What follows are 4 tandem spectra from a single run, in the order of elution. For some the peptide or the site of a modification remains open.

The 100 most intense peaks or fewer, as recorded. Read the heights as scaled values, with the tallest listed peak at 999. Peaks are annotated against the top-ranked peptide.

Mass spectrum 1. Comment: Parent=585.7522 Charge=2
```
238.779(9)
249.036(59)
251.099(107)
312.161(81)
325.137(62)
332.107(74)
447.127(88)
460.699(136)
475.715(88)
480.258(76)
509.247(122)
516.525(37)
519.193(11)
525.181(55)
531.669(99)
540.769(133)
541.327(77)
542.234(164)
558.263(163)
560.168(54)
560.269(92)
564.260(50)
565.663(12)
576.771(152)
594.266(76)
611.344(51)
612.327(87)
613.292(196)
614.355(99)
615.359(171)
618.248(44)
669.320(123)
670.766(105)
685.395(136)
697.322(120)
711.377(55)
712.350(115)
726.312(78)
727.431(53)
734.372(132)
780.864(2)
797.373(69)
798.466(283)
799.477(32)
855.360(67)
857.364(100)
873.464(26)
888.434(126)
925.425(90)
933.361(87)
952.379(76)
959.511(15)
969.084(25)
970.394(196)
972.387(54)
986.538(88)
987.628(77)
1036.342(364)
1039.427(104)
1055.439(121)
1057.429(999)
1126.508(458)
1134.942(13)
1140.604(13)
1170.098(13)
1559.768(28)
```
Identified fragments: y4 = 480.258 | y6 = 726.312 | y7 = 855.360 | y8 = 970.394 | y9 = 1057.429 | y5-NH3 = 594.266 | y8-H2O = 952.379 | y9-H2O = 1039.427 | int. SDE = 332.107
Sequence: ISDEDMSFAR (90%)
Mass error: -10.6 ppm
Organism: Periconia digitata
Order taken from the database: D5-M6, S7-R10

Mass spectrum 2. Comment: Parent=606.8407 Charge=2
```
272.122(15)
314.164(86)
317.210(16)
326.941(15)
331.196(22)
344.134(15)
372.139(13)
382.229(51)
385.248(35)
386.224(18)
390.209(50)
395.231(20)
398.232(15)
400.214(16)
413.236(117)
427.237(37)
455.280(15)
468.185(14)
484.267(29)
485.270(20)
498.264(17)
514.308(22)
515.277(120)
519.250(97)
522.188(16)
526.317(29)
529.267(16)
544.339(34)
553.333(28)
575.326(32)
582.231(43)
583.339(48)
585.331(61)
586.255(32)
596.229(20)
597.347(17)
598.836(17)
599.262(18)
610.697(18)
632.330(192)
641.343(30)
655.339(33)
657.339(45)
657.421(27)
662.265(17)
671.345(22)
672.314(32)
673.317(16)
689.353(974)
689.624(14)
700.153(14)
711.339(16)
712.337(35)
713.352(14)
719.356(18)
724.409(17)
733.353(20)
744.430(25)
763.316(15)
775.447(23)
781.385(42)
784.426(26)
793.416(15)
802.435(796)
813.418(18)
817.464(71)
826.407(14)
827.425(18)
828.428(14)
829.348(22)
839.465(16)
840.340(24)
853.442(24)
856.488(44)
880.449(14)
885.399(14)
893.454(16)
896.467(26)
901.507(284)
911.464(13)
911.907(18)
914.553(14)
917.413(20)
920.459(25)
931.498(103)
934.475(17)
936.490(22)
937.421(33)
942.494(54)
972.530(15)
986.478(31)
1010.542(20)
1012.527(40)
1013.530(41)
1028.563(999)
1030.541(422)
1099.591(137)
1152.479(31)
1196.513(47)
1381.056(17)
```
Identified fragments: y5 = 544.339 | y6 = 657.421 | y7 = 817.464 | y8 = 931.498 | y9 = 1028.563 | y10 = 1099.591 | b8 = 896.467 | int. PNC(cam)LN = 599.262
Sequence: LAPNC(cam)LNIIGK (85%); or none of these (15%)
Mass error: -2.3 ppm
Organism: Periconia digitata
Order taken from the database: N7-I8, I9-K11
Probably co-isolated: AIEVLGIEQSR, 2+, precursor 607.84. Ions: y3 = 390.209 | b4 = 413.236 | y4 = 519.250 | y6 = 689.353 | y7 = 802.435 | y8 = 901.507

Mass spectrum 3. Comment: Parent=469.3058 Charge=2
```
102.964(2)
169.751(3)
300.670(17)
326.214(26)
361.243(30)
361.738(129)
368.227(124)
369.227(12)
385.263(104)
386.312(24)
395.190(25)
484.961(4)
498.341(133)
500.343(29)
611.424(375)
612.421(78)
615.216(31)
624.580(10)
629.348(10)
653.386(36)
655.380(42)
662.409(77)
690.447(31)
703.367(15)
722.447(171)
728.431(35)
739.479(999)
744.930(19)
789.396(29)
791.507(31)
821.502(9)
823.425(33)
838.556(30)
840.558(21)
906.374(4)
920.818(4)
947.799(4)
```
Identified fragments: y3 = 385.263 | y4 = 498.341 | y5 = 611.424 | y6 = 739.479 | y7 = 838.556 | y3-NH3 = 368.227 | y6-NH3 = 722.447 | y6-NH3²⁺ = 361.738 | y3-NH3 iso1 = 369.227
Sequence: VVQLLPLR (95%)
Mass error: -16.0 ppm
Organism: Periconia digitata
Order taken from the database: P6-R8

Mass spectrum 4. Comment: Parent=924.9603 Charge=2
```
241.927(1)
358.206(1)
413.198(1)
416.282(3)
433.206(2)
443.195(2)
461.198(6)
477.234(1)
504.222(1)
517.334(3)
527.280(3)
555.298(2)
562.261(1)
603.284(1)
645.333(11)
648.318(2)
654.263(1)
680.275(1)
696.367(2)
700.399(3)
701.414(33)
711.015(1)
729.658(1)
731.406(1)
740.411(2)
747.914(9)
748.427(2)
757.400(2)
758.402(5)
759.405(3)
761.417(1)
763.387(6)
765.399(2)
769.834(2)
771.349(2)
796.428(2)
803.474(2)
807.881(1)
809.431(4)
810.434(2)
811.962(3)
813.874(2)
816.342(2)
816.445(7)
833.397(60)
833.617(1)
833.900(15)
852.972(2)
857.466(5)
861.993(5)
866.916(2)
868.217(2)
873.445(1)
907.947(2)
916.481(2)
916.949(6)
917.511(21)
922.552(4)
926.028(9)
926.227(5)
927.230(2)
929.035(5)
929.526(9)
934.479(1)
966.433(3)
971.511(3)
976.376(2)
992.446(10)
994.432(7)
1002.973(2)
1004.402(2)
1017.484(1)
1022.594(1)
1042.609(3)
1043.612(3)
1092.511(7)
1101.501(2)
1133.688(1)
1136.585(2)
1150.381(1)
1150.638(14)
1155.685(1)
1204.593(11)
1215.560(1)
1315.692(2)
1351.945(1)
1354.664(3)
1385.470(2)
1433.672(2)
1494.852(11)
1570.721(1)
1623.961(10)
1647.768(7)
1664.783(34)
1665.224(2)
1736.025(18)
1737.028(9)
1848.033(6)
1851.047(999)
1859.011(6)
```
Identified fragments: y6 = 763.387 | y8 = 992.446 | y10 = 1204.593 | y14 = 1664.783 | b6 = 645.333 | b7 = 758.402 | b8 = 857.466 | b9 = 971.511 | y14-NH3 = 1647.768 | b7-H2O = 740.411 | b7 iso1 = 759.405
Sequence: ALPSEFLVNDNMTIER (60%); or none of these (40%)

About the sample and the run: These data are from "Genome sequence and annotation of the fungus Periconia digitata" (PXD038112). The sample originates from Periconia digitata. Experimental condition: strain: Y3 (CNCM I-4278); material: mycelium. Proteins were subjected to digestion with trypsin. The instrument used was timsTOF Pro.